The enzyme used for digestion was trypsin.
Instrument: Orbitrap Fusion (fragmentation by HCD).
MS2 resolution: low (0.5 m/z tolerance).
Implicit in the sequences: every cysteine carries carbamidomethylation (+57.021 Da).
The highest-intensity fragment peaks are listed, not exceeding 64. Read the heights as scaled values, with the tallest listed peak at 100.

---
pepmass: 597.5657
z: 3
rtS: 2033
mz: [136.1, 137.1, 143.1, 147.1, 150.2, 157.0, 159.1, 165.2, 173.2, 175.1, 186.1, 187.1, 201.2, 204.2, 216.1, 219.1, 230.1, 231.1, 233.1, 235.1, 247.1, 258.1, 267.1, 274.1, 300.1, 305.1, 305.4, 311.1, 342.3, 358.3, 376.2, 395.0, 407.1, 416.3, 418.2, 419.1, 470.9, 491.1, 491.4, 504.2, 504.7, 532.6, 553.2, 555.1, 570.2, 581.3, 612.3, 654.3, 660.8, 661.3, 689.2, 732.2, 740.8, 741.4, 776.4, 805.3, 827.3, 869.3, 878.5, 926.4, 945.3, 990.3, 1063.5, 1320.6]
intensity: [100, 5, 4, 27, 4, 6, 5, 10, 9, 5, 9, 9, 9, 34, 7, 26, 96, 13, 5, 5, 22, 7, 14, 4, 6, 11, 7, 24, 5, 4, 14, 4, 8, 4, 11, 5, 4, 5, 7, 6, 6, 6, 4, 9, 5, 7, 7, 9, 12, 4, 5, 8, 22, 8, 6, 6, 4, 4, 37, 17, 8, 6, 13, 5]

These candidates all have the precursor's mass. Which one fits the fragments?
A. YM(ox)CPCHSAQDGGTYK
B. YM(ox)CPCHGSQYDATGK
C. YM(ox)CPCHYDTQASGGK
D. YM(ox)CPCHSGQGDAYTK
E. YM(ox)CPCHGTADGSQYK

Answer: B
Count the b and y ions that match: 12 for A, 17 for B, 13 for C, 12 for D and 13 for E.

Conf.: high
Peak labels:
immonium Y: 136.1
y1: 147.1
y2-H2O: 186.1
y2: 204.2
y3: 305.1
b2: 311.1
y4-H2O: 358.3
y4: 376.2
y5: 491.1
y11(2+): 612.3
y6: 654.3
y12(2+): 660.8
y13(2+): 740.8
y14-H2O(2+): 805.3
y8: 869.3
y9: 926.4
y10: 1063.5
y12: 1320.6